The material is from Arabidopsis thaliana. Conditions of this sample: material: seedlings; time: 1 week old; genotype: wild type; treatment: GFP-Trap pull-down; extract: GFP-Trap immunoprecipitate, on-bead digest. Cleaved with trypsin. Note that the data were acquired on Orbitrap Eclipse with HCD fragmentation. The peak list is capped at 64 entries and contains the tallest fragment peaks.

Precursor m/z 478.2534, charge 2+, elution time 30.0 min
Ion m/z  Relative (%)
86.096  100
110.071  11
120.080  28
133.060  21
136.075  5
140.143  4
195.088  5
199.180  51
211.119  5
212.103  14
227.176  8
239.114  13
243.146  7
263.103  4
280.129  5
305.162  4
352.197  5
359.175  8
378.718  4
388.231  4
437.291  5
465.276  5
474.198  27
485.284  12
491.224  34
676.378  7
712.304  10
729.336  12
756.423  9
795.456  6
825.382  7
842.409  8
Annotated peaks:
y1 +N 133.06
y2 +F 280.13
y4 +PN 491.22
y6 +TH 729.34
y7 +I 842.41
b2 +II 227.18
b4 +TH 465.28
b6 +PN 676.38
y2-NH3 263.10
y4-NH3 474.20
y6-NH3 712.30
y7-NH3 825.38
a2 199.18
int TH-CO 211.12
int PN 212.10
int TH 239.11
int ITH 352.20
immonium L/I 86.10
immonium H 110.07
immonium F 120.08
Rank 1: IITHPNFN, probability 98%
Formula: C44H66N12O12
Monoisotopic mass: 954.4923 Da
Precursor mass error: -0.1 ppm
Cleavages seen: 5 of 7
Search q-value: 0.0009
Organism: Sus scrofa
Observed mass: 954.492 Da
Cleavage: one end was not made by the enzyme
Order not fixed by the main ion series: T3-H4, P5-N6